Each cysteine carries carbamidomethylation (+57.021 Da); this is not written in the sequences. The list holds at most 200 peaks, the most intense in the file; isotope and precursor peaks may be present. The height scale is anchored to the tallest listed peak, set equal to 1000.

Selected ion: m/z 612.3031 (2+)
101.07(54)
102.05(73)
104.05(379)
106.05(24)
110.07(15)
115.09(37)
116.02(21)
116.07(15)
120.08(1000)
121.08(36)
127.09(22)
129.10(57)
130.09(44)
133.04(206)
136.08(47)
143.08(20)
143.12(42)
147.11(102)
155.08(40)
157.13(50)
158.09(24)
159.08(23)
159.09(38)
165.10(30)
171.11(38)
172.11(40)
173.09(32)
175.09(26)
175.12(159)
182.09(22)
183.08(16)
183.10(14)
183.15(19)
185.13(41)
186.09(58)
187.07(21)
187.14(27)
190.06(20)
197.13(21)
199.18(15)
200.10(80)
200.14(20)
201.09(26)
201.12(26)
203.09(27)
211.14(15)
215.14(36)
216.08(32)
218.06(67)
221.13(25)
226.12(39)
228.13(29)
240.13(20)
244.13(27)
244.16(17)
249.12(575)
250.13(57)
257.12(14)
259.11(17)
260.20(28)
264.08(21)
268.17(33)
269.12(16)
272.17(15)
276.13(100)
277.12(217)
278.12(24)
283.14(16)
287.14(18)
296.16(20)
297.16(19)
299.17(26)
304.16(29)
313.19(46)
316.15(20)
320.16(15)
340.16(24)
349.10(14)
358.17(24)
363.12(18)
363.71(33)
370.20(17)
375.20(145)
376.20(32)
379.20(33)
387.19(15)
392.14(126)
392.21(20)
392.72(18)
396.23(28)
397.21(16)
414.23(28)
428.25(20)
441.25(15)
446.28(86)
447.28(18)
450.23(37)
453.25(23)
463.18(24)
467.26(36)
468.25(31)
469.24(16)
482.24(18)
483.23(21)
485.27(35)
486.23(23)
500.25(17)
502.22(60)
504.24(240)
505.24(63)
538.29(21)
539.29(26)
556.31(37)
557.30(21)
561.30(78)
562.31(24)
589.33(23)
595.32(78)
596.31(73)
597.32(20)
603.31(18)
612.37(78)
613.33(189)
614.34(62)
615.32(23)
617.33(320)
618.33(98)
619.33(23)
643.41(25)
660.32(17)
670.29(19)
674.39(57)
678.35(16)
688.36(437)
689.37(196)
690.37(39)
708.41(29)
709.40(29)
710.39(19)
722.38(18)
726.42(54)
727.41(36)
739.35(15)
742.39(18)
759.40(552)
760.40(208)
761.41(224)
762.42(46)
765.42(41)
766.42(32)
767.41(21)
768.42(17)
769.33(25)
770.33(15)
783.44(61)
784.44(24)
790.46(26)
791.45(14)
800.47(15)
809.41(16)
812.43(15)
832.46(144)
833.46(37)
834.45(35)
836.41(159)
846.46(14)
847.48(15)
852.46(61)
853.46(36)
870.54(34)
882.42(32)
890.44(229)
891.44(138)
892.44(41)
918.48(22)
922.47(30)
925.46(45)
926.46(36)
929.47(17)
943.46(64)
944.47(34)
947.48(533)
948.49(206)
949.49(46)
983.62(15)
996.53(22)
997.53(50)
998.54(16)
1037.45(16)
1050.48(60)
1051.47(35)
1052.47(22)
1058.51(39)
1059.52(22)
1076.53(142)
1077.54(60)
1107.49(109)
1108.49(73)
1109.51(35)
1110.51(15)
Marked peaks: 147.11 y1, 260.20 y2, 446.28 y3, 561.30 y4, 674.39 y5, 761.41 y6, 832.46 y7, 947.48 y8, 1076.53 y9, 277.12 b2, 392.14 b3, 463.18 b4, 129.10 y1-18, 130.09 y1-17, 929.47 y8-18, 1058.51 y9-18, 259.11 b2-18, 249.12 a2, 316.15 internal SLD, 387.19 internal DASL, 102.05 immonium E, 120.08 immonium F, 159.09 immonium W, 121.08 immonium F isotope, 250.13 a2 isotope, 278.12 b2 isotope, 447.28 y3 isotope, 562.31 y4 isotope, 762.42 y6 isotope, 833.46 y7 isotope, 948.49 y8 isotope, 949.49 y8 2nd isotope, 1059.52 y9-18 isotope, 1077.54 y9 isotope
ID: FEDASLDWIK
P(correct): 99%
Modifications: none | Chemical formula: C57H82N12O18 | Explained intensity: 34% | Cleavages seen: 9 of 9 | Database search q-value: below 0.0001 | Measured neutral mass: 1222.592 Da | Order taken from the database: none
Looks chimeric with: QAITAAGLGCMAALEAER/3 at m/z 611.64, with 175.12 y1, 200.10 b2, 304.16 y2, 313.19 b3, 375.20 y3, 414.23 b4, 485.27 b5, 504.24 y4, 556.31 b6, 613.33 b7, 617.33 y5, 688.36 y6, 726.42 b8, 759.40 y7, 783.44 b9, 890.44 y8, 943.46 b10, 1107.49 y10

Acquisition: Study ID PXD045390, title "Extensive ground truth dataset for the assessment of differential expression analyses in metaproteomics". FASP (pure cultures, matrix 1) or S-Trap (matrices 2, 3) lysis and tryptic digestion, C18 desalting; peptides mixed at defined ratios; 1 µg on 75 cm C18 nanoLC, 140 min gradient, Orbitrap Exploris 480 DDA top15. The proteins underwent trypsin digestion. Data were collected with HCD fragmentation on Orbitrap Exploris 480.